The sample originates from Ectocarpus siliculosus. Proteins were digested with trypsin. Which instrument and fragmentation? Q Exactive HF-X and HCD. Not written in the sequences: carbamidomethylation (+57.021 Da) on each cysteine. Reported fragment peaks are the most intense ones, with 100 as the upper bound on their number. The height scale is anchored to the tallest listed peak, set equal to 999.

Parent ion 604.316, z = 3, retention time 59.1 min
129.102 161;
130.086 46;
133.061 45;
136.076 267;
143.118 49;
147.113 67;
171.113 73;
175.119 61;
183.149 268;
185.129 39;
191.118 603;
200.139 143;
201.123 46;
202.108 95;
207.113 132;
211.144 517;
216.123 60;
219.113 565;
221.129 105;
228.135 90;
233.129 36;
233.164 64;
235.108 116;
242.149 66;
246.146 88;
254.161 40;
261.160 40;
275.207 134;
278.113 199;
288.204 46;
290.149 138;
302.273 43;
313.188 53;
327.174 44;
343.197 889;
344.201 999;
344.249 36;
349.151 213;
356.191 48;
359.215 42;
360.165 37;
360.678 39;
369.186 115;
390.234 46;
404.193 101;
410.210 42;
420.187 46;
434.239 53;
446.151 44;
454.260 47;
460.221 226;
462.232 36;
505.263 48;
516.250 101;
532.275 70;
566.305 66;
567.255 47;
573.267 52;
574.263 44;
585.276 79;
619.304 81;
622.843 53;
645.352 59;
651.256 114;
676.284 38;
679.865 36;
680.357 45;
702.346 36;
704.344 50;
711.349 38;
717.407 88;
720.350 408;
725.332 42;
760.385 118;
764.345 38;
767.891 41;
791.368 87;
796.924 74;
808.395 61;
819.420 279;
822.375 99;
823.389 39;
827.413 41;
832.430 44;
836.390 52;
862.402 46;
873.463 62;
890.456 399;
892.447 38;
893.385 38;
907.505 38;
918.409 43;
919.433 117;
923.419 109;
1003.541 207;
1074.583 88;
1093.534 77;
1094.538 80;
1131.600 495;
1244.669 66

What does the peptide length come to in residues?
17 residues in total.

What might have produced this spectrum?
FAAYNIGALAVTNDDKK [0.99]

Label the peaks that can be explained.
a2+ 191.12, b2+ 219.11, y11+ 1131.60, y6+ 720.35, y8+ 890.46, y7+ 819.42, Imm-Y 136.08, AYN internal 349.15, y9+ 1003.54, y1-H2O+ 129.10, b3+ 290.15, y2+ 275.21, y10+ 1074.58, b8-NH3+ 791.37, y5+ 619.30, y15++ 796.92, y1+ 147.11, y11++ 566.31, IGA internal 242.15, y12+ 1244.67, b8+ 808.40, GALA internal 313.19, y12++ 622.84, y4+ 505.26, NIGA internal 356.19, b5+ 567.26, y1-NH3+ 130.09, AAYN internal 420.19, y3+ 390.23, TNDD internal 446.15, y16++ 832.43, y7++ 410.21, y6++ 360.68, y6-H2O+ 702.35, AYNI internal 462.23, y13++ 679.87